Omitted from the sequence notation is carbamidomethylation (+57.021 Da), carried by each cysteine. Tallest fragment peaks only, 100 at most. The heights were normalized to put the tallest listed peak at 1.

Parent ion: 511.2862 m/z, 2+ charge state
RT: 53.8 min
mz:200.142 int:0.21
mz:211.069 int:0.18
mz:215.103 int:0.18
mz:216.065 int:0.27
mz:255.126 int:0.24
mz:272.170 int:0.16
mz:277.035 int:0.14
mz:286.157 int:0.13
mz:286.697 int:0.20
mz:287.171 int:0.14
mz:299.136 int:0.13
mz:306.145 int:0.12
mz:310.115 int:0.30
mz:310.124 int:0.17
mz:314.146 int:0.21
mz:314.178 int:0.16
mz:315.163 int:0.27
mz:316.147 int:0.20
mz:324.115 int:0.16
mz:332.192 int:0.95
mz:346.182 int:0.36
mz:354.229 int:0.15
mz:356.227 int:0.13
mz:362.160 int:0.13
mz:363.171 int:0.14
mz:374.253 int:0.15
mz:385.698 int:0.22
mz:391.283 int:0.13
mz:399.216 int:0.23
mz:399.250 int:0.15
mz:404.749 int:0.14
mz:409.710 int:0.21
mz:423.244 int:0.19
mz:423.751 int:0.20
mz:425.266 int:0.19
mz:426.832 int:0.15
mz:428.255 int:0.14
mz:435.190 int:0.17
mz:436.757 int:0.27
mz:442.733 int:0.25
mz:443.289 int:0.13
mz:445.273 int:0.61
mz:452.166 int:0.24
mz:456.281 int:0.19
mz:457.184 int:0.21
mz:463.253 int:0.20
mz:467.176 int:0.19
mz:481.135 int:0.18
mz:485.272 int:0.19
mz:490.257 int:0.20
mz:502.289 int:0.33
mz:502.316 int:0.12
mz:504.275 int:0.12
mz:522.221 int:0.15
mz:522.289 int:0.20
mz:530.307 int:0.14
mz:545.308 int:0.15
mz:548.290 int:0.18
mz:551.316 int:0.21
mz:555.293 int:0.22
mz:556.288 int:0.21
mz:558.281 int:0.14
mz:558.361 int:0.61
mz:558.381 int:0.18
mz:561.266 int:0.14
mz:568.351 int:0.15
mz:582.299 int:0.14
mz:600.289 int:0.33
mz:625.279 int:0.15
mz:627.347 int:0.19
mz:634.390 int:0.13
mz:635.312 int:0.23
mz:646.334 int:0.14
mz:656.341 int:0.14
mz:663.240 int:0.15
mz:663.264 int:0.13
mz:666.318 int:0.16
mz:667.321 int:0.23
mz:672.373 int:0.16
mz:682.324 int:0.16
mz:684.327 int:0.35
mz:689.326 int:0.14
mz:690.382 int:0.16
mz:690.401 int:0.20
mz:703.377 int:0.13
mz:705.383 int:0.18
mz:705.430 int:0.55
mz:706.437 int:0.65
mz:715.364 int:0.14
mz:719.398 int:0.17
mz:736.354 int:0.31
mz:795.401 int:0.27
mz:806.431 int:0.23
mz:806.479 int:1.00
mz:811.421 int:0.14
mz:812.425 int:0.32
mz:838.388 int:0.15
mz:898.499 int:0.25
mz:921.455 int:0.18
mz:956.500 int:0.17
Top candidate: NTTFLIQGK, probability 99%
Formula: C46H76N12O14
Intensity explained: 23%
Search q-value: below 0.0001
Source protein: Vigilin 1 (vgl1, O59810)
Position in protein: 210-218
Precursor neutral mass: 1020.558 Da
Order not shown by the fragments: N1-T2, Q7-K9
Interpreted peaks: y7 806.48, y3 332.19, y5 558.36, y4 445.27, y6 705.43, prec-H2O 2+ 502.29, y3-NH3 315.16, int(TTFL) 463.25, b6-H2O 672.37, b6 690.38, y4-NH3 428.26, b3-H2O 299.14

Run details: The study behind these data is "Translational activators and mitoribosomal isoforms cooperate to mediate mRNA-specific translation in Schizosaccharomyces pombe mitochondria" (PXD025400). This one is from Schizosaccharomyces pombe 927. The sample: material: mitochondria; extract: anti-cMyc immunoprecipitate. The proteins were cleaved with trypsin. The instrument was timsTOF Pro.